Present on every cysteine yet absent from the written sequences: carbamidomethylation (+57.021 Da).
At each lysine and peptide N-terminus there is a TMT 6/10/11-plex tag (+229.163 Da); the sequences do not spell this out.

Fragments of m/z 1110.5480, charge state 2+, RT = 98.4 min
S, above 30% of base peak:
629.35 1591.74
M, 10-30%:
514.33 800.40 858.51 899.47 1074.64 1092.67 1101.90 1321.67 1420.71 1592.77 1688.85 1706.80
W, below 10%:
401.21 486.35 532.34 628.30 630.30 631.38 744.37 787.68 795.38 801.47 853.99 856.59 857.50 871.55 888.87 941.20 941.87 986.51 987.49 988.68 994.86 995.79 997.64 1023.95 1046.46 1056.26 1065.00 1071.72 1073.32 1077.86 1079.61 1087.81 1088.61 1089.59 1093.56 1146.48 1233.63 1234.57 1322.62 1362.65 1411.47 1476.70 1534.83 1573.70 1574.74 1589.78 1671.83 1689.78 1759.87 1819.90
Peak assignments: 532.34 = y5, 631.38 = y6 +V, 744.37 = y7 +L, 858.51 = y8 +N, 1074.64 = y10 +SE, 1234.57 = y11 +C, 1321.67 = y12 +S, 1420.71 = y13 +V, 1534.83 = y14 +N, 1591.74 = y15 +G, 1706.80 = y16 +D, 853.99 = y16++, 1819.90 = y17 +I, 401.21 = b2 +GN, 514.33 = b3 +I, 629.35 = b4 +D, 800.40 = b6 +GN, 899.47 = b7 +V, 986.51 = b8 +S, 1146.48 = b9 +C, 1233.63 = b10 +S, 1362.65 = b11 +E, 1476.70 = b12 +N, 1589.78 = b13 +L, 1688.85 = b14 +V, 1759.87 = b15 +A, 1573.70 = y15-H2O, 1574.74 = y15-NH3, 1671.83 = b14-NH3, 486.35 = a3, 871.55 = a7, 1101.90 = p-H2O++, 630.30 = b4 13C, 801.47 = b6 13C, 1322.62 = y12 13C, 1592.77 = y15 13C
Assignment: GNIDGNVSCSENLVANTAR - 0.99
PTMs: only the fixed ones | Elemental formula: C86[13C]4H151N28[15N]O34S | Calculated monoisotopic mass: 2219.0803 Da | Error: +0.5 ppm | Share of listed intensity explained: 78% | Backbone bonds with an ion: 14 of 18 | Source protein: PHD finger protein 3 (PHF3, Q92576) | Organism: Homo sapiens | Order not fixed by the main ion series: G1-N2, N16-R19

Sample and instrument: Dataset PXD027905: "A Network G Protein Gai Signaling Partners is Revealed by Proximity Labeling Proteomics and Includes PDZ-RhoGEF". The material is from Homo sapiens. Proteins were digested with trypsin. Instrument used: Orbitrap Fusion. Fragmentation used: CID. Low-resolution MS/MS; allow 0.5 m/z on fragment masses.